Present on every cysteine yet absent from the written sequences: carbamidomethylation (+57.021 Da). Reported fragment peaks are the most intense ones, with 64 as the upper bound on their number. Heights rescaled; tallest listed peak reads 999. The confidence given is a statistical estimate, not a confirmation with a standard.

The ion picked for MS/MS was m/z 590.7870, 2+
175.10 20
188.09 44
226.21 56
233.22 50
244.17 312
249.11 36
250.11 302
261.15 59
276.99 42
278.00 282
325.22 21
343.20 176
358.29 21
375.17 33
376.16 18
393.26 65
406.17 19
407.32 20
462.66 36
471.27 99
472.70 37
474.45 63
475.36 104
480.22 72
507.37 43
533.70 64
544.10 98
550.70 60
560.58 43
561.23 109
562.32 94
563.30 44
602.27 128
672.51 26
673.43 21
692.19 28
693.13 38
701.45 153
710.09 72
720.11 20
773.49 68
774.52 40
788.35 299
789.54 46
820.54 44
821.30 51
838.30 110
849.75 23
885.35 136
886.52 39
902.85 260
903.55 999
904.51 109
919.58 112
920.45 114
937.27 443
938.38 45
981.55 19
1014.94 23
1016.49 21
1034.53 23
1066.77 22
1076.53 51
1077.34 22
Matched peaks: [(244.17, "y2 +PK"), (343.20, "y3 +V"), (471.27, "y4 +Q"), (602.27, "y5 +M"), (701.45, "y6 +V"), (788.35, "y7 +S"), (903.55, "y8 +D"), (533.70, "y9 2+ +Y"), (278.00, "b2 +NY"), (393.26, "b3 +D"), (480.22, "b4 +S"), (710.09, "b6 +VM"), (838.30, "b7 +Q"), (937.27, "b8 +V"), (1034.53, "b9 +P"), (226.21, "y2-H2O"), (325.22, "y3-H2O"), (885.35, "y8-H2O"), (261.15, "b2-NH3"), (375.17, "b3-H2O"), (561.23, "b5-H2O"), (692.19, "b6-H2O"), (693.13, "b6-NH3"), (821.30, "b7-NH3"), (920.45, "b8-NH3"), (1016.49, "b9-H2O"), (250.11, "a2"), (789.54, "y7 iso1"), (904.51, "y8 iso1"), (938.38, "b8 iso1")]
Candidates, best first:
* NYDSVMQVPK (secure, 99%)
Elemental formula: C51H81N13O17S; Error: +0.0 ppm; Explained intensity: 73%; Backbone bonds with an ion: 9 of 9; Organism: Bacillus subtilis; Termini: one end was not made by the enzyme; Order taken from the database: none

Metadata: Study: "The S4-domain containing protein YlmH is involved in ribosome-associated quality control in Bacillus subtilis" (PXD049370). Species: Bacillus subtilis subsp. subtilis str. 168. The study looks for new ribosome rescue factors in Bacillus subtilis and identifies YlmH as a ribosome-associated quality control factor. Proteomics of anti-FLAG pull-downs (YlmH-FLAG, other tagged proteins and an untagged control) confirmed that YlmH co-purifies with 50S ribosomal subunit proteins. Conditions of this sample: strain: 168; material: cells; medium: LB; extract: anti-FLAG affinity pull-down, in-gel tryptic digest. Enzyme used for proteolysis: trypsin. Analysis was carried out on Q Exactive Plus. MS2 resolution: low (0.5 m/z tolerance).